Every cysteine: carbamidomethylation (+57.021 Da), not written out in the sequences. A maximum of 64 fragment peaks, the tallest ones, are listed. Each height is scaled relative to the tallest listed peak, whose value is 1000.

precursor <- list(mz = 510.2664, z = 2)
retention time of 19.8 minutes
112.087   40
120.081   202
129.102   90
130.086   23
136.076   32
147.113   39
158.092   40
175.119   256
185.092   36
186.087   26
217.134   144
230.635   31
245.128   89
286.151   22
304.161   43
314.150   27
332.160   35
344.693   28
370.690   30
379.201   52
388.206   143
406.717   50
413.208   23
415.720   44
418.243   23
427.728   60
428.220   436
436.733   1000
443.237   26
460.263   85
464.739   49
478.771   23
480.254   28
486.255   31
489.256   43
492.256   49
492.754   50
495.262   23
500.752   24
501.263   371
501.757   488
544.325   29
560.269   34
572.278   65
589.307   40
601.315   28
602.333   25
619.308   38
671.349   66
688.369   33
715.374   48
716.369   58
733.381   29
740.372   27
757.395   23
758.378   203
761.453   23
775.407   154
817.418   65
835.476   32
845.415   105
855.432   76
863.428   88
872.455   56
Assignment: FPSVERER (prob. 99%)
Mods: none; Error: -1.3 ppm; Observed mass: 1018.518 Da; Order not shown by the fragments: none
What each peak is: y1 at 175.119; y2 at 304.161; y3 at 460.263; y4 at 589.307; y5 at 688.369; y5^2 at 344.693; y6 at 775.407; y6^2 at 388.206; y7 at 872.455; y7^2 at 436.733; b2 at 245.128; b3 at 332.160; b5 at 560.269; b6 at 716.369; b7 at 845.415; y1-NH3 at 158.092; y2-H2O at 286.151; y3-NH3 at 443.237; y4-NH3 at 572.278; y5-NH3 at 671.349; y6-H2O at 757.395; y6-NH3 at 758.378; y6-H2O^2 at 379.201; y7-NH3 at 855.432; y7-H2O^2 at 427.728; y7-NH3^2 at 428.220; b3-H2O at 314.150; a2 at 217.134; a7 at 817.418; prec-H2O^2 at 501.263; prec-NH3^2 at 501.757; internal PS at 185.092; immonium R-NH3 at 112.087; immonium F at 120.081

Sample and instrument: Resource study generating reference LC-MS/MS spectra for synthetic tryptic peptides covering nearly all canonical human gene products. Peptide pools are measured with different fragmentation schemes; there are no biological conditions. Recorded for this sample: run type: standard. These are HCD spectra. No biological sample was used; the peptides were synthesised.